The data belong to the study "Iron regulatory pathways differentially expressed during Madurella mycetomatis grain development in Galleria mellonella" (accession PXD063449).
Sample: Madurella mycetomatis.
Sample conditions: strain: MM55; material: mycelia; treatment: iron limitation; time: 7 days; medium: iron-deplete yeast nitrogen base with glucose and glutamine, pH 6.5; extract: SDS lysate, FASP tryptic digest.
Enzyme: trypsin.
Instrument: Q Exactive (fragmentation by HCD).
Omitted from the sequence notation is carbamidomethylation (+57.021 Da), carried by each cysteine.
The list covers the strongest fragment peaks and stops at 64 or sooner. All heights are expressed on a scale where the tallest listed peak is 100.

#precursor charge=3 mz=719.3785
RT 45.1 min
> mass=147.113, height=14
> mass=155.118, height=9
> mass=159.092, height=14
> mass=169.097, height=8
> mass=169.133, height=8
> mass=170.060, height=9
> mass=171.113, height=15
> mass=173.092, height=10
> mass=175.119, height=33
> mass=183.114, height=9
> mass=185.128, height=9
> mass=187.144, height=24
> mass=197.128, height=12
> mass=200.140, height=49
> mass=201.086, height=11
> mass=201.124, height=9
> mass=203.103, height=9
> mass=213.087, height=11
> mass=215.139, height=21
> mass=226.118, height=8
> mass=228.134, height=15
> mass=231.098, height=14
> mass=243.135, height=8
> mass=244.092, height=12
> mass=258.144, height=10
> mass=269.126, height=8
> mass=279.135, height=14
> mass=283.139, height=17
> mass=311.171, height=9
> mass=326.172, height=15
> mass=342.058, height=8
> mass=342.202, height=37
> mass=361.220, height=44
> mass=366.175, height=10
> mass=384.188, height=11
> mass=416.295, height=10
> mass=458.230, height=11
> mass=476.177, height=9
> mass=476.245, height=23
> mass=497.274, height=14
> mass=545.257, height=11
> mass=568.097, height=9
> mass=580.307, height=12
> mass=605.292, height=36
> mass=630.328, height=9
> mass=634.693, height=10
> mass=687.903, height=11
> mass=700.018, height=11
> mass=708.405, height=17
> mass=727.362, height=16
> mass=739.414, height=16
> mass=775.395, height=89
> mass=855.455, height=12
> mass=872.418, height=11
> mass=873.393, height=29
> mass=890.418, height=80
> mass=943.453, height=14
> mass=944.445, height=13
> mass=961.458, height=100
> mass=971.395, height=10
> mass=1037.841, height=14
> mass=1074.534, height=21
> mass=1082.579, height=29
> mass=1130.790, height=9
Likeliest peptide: NIKPGQTLTEIAN[+0.9840]GIEDSVR
Match confidence: confident, 99%
Competing matches: none found
Elemental formula: C91H154N26O34
Mass error: +0.7 ppm
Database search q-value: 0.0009
From protein: Methionine aminopeptidase 2 (MMYC01_203157, A0A175W2Q9)
Residues: 145-164
Observed mass: 2155.114 Da
Identified fragments:
175.119,y1
361.220,y3
476.245,y4
605.292,y5
775.395,y7
890.418,y8
961.458,y9
1074.534,y10
228.134,b2
739.414,b7
1082.579,b10
458.230,y4-H2O
872.418,y8-H2O
873.393,y8-NH3
943.453,y9-H2O
944.445,y9-NH3
311.171,b6-NH3 2+
200.140,a2
171.113,internal-GI
185.128,internal-IA
187.144,internal-TL-CO
197.128,internal-TL-H2O
203.103,internal-TE-CO
213.087,internal-TE-H2O
215.139,internal-TL
231.098,internal-TE
243.135,internal-EI
244.092,internal-AN[+0.9840]G
283.139,internal-PGQ
384.188,internal-PGQT
497.274,internal-PGQTL